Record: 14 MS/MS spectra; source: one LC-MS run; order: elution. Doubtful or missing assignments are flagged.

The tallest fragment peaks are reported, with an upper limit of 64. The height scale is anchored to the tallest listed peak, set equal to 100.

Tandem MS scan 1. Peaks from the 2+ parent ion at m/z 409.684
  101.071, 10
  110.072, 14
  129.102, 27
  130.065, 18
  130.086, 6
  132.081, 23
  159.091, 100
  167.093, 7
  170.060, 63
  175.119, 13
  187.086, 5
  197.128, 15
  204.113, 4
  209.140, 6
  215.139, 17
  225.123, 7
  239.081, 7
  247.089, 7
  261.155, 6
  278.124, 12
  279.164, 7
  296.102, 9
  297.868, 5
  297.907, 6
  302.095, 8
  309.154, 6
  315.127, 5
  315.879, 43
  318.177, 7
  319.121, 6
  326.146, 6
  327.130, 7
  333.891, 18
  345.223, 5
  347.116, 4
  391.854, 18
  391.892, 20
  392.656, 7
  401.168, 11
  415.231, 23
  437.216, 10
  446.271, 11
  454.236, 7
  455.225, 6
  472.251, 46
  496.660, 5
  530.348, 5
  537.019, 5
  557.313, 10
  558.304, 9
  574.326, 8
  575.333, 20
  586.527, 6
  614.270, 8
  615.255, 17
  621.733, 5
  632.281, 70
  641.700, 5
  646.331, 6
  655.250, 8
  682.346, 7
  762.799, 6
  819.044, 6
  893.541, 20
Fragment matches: {"261.155": "y2 +NK", "318.177": "y3 +G", "415.231": "y4 +P", "472.251": "y5 +G", "632.281": "y6 +C[Carbamidomethyl]", "347.116": "b2 +WC[Carbamidomethyl]", "129.102": "y1-18", "130.086": "y1-17", "455.225": "y5-17", "615.255": "y6-17", "319.121": "a2", "401.168": "p-17^2+", "326.146": "GPGN internal", "159.091": "imm(W)"}
Peptide: WC[Carbamidomethyl]GPGNK
Certainty: 99%
Modified residues: carbamidomethylation on C2; Molecular formula: C35H51N11O10S; Share of listed intensity explained: 37%; Bond coverage: 5 of 6

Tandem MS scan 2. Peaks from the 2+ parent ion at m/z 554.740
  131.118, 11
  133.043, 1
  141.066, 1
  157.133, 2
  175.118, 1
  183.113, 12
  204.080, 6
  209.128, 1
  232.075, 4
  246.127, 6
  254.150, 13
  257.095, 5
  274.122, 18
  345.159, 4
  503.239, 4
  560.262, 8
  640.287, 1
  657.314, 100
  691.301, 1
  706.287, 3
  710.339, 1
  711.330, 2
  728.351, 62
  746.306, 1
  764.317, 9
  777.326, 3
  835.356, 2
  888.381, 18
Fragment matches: {"175.118": "y1 +R", "764.317": "y6", "835.356": "y7 +A", "274.122": "b2 +IC[Carbamidomethyl]", "345.159": "b3 +A", "246.127": "a2", "133.043": "imm(C(cam))"}
Peptide: IC[Carbamidomethyl]AP[Oxidation]GC[Carbamidomethyl]VC[Carbamidomethyl]R
Certainty: 40%

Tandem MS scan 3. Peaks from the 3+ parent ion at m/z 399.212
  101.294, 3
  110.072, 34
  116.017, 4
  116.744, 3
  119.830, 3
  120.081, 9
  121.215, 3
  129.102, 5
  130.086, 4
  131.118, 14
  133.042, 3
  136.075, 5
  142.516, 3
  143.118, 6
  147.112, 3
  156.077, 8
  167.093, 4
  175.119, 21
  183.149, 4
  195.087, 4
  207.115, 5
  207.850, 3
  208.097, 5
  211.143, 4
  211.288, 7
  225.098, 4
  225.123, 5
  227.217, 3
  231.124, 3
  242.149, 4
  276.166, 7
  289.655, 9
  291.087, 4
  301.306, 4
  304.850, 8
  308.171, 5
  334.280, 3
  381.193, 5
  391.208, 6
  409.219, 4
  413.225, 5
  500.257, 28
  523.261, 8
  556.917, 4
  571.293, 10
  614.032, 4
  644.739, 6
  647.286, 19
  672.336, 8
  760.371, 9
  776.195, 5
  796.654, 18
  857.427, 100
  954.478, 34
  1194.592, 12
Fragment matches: {"175.119": "y1 +R", "647.286": "y4 +YH[Carbamidomethyl]D", "760.371": "y5 +L", "857.427": "y6 +P", "954.478": "y7 +P", "242.149": "b2 +IQ", "225.123": "b2-17", "183.149": "PL-28 internal", "211.143": "PL internal", "110.072": "imm(H)", "136.075": "imm(Y)"}
Peptide: IQPPLYH[Carbamidomethyl]DR
Certainty: 50%
Close rivals: IQPPLYHD[Carbamidomethyl]R (20%)

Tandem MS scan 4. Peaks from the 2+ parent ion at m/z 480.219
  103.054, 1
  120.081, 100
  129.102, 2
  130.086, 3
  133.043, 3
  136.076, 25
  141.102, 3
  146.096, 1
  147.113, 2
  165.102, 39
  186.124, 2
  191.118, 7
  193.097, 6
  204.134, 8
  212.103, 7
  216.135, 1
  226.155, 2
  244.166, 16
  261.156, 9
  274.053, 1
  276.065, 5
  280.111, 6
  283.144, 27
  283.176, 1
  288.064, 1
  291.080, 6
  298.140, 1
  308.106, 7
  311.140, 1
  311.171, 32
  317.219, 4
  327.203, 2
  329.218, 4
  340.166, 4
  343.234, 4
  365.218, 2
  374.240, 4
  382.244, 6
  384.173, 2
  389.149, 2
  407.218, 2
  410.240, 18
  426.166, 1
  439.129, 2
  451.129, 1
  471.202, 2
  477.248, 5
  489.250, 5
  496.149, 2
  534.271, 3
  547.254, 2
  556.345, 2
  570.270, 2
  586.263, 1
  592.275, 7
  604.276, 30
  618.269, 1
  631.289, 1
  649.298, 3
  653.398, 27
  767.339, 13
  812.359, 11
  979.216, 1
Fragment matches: {"261.156": "y2 +KN", "374.240": "y3 +L", "534.271": "y4 +C[Carbamidomethyl]", "649.298": "y5 +D", "812.359": "y6 +Y", "311.140": "b2 +FY", "426.166": "b3 +D", "631.289": "y5-18", "283.144": "a2", "389.149": "DC[Carbamidomethyl]L internal", "439.129": "YDC[Carbamidomethyl] internal", "120.081": "imm(F)", "133.043": "imm(C(cam))", "136.076": "imm(Y)"}
Peptide: FYDC[Carbamidomethyl]LKN
Certainty: 65%

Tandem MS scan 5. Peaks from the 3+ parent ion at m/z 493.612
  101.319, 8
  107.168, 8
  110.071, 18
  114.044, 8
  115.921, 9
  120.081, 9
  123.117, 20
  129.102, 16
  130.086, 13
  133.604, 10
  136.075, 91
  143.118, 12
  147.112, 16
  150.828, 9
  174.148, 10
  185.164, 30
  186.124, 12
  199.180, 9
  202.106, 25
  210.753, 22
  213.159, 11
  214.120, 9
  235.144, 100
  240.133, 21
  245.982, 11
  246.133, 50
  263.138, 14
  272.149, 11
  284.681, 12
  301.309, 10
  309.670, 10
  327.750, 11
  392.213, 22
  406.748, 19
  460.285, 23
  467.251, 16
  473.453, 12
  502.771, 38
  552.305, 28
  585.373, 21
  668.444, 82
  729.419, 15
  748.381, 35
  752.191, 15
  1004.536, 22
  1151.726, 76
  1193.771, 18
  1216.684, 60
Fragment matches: {"147.112": "y1 +K", "392.213": "y4 +SGT", "748.381": "y7 +LQD", "467.251": "y8^2+ +K[Carbamidomethyl]", "1004.536": "y9 +A", "502.771": "y9^2+", "552.305": "y10^2+ +V", "1216.684": "y11 +I", "263.138": "b2 +YV", "129.102": "y1-18", "130.086": "y1-17", "235.144": "a2", "185.164": "VI-28 internal", "213.159": "VI internal", "136.075": "imm(Y)"}
Peptide: YVIVAK[Carbamidomethyl]LQDSGTK
Certainty: 75%

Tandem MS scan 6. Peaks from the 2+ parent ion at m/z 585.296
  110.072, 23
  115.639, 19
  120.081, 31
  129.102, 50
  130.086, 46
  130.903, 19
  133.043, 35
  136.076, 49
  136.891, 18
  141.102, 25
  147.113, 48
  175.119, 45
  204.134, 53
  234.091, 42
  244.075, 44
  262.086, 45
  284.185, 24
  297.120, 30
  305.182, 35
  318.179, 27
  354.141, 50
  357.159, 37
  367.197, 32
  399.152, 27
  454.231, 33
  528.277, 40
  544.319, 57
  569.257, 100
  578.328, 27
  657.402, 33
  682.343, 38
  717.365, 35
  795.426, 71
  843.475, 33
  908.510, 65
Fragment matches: {"147.113": "y1 +K", "204.134": "y2 +G", "367.197": "y3 +Y", "454.231": "y4 +S", "569.257": "y5 +N[Deamidated]", "682.343": "y6 +I", "795.426": "y7 +L", "908.510": "y8 +I", "262.086": "b2 +C[Carbamidomethyl]T", "129.102": "y1-18", "130.086": "y1-17", "244.075": "b2-18", "357.159": "b3-18", "133.043": "a1", "234.091": "a2", "136.076": "imm(Y)"}
Peptide: C[Carbamidomethyl]TILIN[Deamidated]SYGK
Certainty: 99%
Modified residues: carbamidomethylation on C1 and deamidation on N6; Molecular formula: C51H84N12O17S; Share of listed intensity explained: 57%; Bond coverage: 8 of 9

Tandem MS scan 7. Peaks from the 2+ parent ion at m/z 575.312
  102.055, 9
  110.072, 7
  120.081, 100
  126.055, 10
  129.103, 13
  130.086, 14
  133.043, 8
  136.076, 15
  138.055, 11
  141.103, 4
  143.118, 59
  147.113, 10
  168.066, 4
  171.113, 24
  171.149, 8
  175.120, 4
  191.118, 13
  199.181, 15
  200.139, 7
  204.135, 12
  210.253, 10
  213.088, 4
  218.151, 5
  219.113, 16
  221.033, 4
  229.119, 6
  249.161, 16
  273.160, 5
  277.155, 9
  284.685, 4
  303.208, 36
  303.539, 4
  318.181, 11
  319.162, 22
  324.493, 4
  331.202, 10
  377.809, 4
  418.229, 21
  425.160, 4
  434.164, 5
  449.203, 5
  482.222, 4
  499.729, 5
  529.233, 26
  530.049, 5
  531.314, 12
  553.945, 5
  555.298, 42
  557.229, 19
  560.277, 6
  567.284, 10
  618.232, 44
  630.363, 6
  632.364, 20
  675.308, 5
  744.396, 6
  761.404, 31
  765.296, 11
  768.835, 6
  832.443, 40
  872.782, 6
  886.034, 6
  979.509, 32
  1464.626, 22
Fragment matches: {"147.113": "y1 +K", "319.162": "y2 +D[Carbamidomethyl]", "418.229": "y3 +V", "531.314": "y4 +L", "632.364": "y5 +T", "761.404": "y6 +E", "832.443": "y7 +A", "979.509": "y8 +F", "171.113": "b2 +AV", "318.181": "b3 +F", "129.103": "y1-18", "130.086": "y1-17", "143.118": "a2", "191.118": "FA-28 internal", "219.113": "FA internal", "449.203": "FAET internal", "102.055": "imm(E)", "120.081": "imm(F)"}
Peptide: AVFAETLVD[Carbamidomethyl]K
Certainty: 75%

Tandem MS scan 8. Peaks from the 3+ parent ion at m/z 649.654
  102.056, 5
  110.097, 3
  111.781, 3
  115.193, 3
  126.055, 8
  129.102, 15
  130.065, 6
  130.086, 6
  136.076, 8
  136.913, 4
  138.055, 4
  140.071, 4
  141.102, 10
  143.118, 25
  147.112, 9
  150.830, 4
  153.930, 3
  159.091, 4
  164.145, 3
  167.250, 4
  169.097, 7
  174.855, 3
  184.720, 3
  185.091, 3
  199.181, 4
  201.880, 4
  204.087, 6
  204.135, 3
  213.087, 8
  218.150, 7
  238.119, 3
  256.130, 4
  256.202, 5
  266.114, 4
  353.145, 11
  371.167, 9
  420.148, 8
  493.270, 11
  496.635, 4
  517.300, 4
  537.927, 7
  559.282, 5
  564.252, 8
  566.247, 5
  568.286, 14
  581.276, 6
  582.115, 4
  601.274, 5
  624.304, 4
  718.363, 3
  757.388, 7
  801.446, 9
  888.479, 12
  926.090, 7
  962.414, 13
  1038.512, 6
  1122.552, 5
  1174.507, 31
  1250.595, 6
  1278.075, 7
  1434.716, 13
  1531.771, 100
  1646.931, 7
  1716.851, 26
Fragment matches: {"147.112": "y1 +K", "218.150": "y2 +A", "517.300": "y5 +GEL", "801.446": "y9", "888.479": "y10 +S", "493.270": "y11^2+ +P", "1250.595": "y14 +E[Cation:Na]GG", "1434.716": "y16 +AL", "1531.771": "y17 +P", "1716.851": "y19 +AN", "962.414": "b10", "129.102": "y1-18", "130.086": "y1-17", "757.388": "y17-18^2+", "213.087": "b2-18", "102.056": "a1", "141.102": "PA-28 internal", "169.097": "PA internal", "185.091": "PS internal"}
Peptide: ETANPALEGGPSGGGIGELAK with a sodium ion in place of a proton (+21.982 Da); the site is not settled
Certainty: 90%

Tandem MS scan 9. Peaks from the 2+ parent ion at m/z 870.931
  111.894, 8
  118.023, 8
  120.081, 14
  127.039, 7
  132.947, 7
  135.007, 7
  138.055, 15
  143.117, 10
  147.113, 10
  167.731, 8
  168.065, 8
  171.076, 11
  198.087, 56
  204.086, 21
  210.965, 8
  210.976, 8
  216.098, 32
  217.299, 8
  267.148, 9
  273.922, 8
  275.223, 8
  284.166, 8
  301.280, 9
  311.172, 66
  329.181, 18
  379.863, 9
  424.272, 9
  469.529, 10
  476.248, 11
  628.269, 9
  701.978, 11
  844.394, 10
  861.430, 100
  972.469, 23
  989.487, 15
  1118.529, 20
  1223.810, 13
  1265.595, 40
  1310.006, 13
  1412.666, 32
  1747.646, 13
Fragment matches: {"147.113": "y1 +K", "861.430": "y8", "989.487": "y9 +Q", "1118.529": "y10 +E", "1265.595": "y11 +F", "1412.666": "y12 +F", "216.098": "b2 +[Carbamidomethyl]-GT", "329.181": "b3 +I", "476.248": "b4 +F", "844.394": "y8-17", "972.469": "y9-17", "198.087": "b2-18", "311.172": "b3-18", "120.081": "imm(F)"}
Peptide: [Carbamidomethyl]-GTIFFEQPESTNSVK
Certainty: 70%

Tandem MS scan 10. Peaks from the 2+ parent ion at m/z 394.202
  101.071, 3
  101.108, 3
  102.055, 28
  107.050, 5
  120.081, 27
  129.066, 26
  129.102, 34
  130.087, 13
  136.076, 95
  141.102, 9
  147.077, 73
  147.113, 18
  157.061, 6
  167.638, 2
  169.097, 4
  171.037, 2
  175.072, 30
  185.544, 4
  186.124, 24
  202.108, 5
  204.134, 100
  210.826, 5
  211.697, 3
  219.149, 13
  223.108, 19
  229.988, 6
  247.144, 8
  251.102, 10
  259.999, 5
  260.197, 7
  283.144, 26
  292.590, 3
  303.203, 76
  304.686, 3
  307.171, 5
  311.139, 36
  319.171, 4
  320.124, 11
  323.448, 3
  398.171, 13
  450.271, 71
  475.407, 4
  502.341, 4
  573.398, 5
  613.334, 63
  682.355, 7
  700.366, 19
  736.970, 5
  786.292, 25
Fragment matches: {"147.113": "y1 +K", "204.134": "y2 +G", "303.203": "y3 +V", "450.271": "y4 +F", "613.334": "y5 +Y", "307.171": "y5^2+", "700.366": "y6 +S", "175.072": "b2 +SS", "129.102": "y1-18", "130.087": "y1-17", "186.124": "y2-18", "682.355": "y6-18", "157.061": "b2-18", "320.124": "b3-18", "147.077": "a2", "219.149": "FV-28 internal", "223.108": "SY-28 internal", "247.144": "FV internal", "251.102": "SY internal", "283.144": "YF-28 internal", "311.139": "YF internal", "398.171": "SYF internal", "101.108": "imm(K)", "120.081": "imm(F)", "136.076": "imm(Y)"}
Peptide: SSYFVGK
Certainty: 99%
Modified residues: none; Molecular formula: C37H54N8O11; Share of listed intensity explained: 82%; Bond coverage: 6 of 6

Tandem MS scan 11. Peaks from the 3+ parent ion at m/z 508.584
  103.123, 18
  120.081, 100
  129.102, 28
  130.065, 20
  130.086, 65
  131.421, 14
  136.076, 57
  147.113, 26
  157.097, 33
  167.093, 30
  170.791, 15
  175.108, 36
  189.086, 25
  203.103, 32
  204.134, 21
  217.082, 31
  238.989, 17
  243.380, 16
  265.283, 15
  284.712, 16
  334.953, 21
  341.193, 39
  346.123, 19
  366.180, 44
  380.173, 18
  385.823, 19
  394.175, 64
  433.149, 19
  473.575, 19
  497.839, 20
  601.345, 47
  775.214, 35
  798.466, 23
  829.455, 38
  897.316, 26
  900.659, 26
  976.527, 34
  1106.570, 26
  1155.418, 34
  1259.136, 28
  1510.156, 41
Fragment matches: {"147.113": "y1 +K", "341.193": "y2 +H[Carbamidomethyl]", "601.345": "y4 +FL", "829.455": "y6 +DL", "976.527": "y7 +F", "203.103": "b2 +TT", "129.102": "y1-18", "130.086": "y1-17", "175.108": "a2", "346.123": "SEE internal", "120.081": "imm(F)"}
Peptide: TTSEEFDLFLH[Carbamidomethyl]K
Certainty: 75%

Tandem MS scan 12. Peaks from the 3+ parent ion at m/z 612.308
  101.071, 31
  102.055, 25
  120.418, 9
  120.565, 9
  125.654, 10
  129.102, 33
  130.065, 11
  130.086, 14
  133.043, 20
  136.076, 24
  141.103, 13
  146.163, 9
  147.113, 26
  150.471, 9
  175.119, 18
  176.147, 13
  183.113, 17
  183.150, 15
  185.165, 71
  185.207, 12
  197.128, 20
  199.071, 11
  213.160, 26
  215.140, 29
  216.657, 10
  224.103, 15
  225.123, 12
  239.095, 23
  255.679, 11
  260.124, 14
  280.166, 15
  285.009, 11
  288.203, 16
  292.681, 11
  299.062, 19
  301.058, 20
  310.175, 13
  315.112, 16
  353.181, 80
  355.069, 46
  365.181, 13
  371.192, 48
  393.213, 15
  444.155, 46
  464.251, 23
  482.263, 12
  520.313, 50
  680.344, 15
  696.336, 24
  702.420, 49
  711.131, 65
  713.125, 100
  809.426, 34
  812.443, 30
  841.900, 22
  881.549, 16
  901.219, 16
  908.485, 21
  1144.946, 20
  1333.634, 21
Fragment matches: -
Peptide: not identified

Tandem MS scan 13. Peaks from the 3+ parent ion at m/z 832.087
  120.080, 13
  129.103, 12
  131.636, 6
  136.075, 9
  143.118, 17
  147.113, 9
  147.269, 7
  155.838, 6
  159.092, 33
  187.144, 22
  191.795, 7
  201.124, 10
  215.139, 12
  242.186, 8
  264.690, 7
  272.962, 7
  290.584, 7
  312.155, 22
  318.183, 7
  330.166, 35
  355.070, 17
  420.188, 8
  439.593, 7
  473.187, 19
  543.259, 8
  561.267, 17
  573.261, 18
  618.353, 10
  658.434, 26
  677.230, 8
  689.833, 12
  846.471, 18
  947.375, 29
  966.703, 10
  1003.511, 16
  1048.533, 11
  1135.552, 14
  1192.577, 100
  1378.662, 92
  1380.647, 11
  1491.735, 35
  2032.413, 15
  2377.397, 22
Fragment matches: {"147.113": "y1 +K", "618.353": "y5", "846.471": "y7 +DI", "1048.533": "y9 +SD", "1135.552": "y10 +S", "1192.577": "y11 +G", "1378.662": "y12 +W", "689.833": "y12^2+", "1491.735": "y13 +I", "215.139": "b2 +IT", "330.166": "b3 +D", "1003.511": "b10", "129.103": "y1-18", "201.124": "y2-17", "312.155": "b3-18", "187.144": "a2", "318.183": "GFI internal", "120.080": "imm(F)", "159.092": "imm(W)"}
Peptide: ITDLGADGFIIWGSSDDINTK[Carbamidomethyl]AK
Certainty: 35%

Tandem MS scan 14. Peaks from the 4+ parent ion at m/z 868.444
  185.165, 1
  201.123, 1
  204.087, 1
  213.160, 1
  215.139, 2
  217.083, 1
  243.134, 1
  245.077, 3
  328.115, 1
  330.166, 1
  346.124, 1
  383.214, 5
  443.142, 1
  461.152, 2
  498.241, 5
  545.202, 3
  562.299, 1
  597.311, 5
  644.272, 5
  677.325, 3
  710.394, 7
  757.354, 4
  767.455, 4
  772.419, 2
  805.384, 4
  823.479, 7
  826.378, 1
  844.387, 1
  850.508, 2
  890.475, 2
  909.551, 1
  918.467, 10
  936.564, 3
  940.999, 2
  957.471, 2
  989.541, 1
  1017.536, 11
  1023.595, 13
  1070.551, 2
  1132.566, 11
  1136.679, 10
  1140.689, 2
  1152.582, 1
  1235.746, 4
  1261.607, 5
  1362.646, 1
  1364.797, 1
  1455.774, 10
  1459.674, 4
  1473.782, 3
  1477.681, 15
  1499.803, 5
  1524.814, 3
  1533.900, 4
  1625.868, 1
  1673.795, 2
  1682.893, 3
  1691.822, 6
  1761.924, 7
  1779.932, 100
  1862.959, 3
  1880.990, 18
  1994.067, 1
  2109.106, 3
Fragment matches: {"383.214": "y3 +HAR", "498.241": "y4 +D", "597.311": "y5 +V", "710.394": "y6 +L", "823.479": "y7 +L", "936.564": "y8 +L", "1023.595": "y9 +S", "1136.679": "y10 +I", "1235.746": "y11 +V", "1364.797": "y12 +E", "1524.814": "y13 +C[Carbamidomethyl]", "1625.868": "y14 +T", "1682.893": "y15 +G", "1779.932": "y16 +P", "890.475": "y16^2+", "1880.990": "y17 +T", "940.999": "y17^2+", "1994.067": "y18 +L", "2109.106": "y19 +D", "243.134": "b2 +LE", "562.299": "b4 +YR", "677.325": "b5 +N[Deamidated]", "805.384": "b7 +GA", "918.467": "b8 +L", "1017.536": "b9 +V", "1132.566": "b10 +D", "1261.607": "b11 +E", "1362.646": "b12 +T", "1477.681": "b13 +D", "1691.822": "b15 +LT", "1761.924": "y16-18", "1459.674": "b13-18", "1673.795": "b15-18", "215.139": "a2", "989.541": "a9", "185.165": "LV-28 internal", "201.123": "IS internal", "213.160": "LV internal", "217.083": "TD internal", "245.077": "DE internal", "328.115": "DET-18 internal", "330.166": "TDL internal", "346.124": "DET internal", "461.152": "DETD internal", "545.202": "PGTC[Carbamidomethyl]E internal", "644.272": "PGTC[Carbamidomethyl]EV internal"}
Peptide: LEYRN[Deamidated]GALVDETDLTPGTC[Carbamidomethyl]EVISLLLVDHAR
Certainty: 98%
Modified residues: deamidation on N5 and carbamidomethylation on C19; Molecular formula: C150H244N40O52S; Share of listed intensity explained: 86%; Bond coverage: 25 of 30

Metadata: The sample derives from Apis mellifera. Crude venom squeezed from glands and reservoirs into water; reduced, alkylated, trypsin-digested, desalted on C18; nano-LC on Acclaim PepMap C18 (123 min gradient) with Q Exactive HF-X, label-free data-dependent acquisition. Conditions of this sample: material: crude venom. The protein sample was treated with trypsin for digestion. The spectra were recorded on Q Exactive HF-X.